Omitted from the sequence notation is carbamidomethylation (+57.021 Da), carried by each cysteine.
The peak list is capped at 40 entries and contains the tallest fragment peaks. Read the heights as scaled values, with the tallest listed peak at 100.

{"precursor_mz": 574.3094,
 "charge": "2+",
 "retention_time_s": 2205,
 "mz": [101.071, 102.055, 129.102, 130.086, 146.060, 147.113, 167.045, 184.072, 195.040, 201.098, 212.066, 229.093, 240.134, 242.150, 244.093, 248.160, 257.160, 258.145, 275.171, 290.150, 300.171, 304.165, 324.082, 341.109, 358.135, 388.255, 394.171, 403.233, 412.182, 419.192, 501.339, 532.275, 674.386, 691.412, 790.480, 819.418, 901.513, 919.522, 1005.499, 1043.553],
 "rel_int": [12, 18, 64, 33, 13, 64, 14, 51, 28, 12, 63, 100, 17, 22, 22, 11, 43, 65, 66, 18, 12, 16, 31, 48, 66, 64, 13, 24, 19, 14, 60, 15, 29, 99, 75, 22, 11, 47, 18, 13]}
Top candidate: NNEVW(+3.99)LIQK
P(correct): 90%
Cleavages seen: 7 of 8; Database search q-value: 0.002; From protein: Heme-binding protein 2 (HEBP2, Q9Y5Z4); Position in protein: 189-197; Taxon: Homo sapiens; Order taken from the database: none
Fragment ions: 229.09 b_2+, 691.41 y_5+, 790.48 y_6+, 358.14 b_3+, 275.17 y_2+, 258.15 y_2-NH3+, 388.26 y_3+, 129.10 y_1-H2O+, 147.11 y_1+, 212.07 b_2-NH3+, 501.34 y_4+, 341.11 b_3-NH3+, 919.52 y_7+, 257.16 y_2-H2O+, 130.09 y_1-NH3+, 674.39 y_5-NH3+, 403.23 VW(+3.99)L internal, 242.15 IQ internal, 244.09 NE internal, 290.15 VW(+3.99) internal, 102.06 imm E, 304.17 W(+3.99)L internal, 532.28 EVW(+3.99)L internal, 419.19 EVW(+3.99) internal, 201.10 a_2+, 101.07 imm Q, 901.51 y_7-H2O+

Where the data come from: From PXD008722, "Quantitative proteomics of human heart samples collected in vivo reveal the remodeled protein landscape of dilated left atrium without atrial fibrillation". Sample source (organism): Homo sapiens. Sample conditions: material: right atrium biopsy; clinical group: mitral valve regurgitation; fraction: 1. Cleaved with trypsin. MS instrument: Q Exactive | fragmentation: HCD.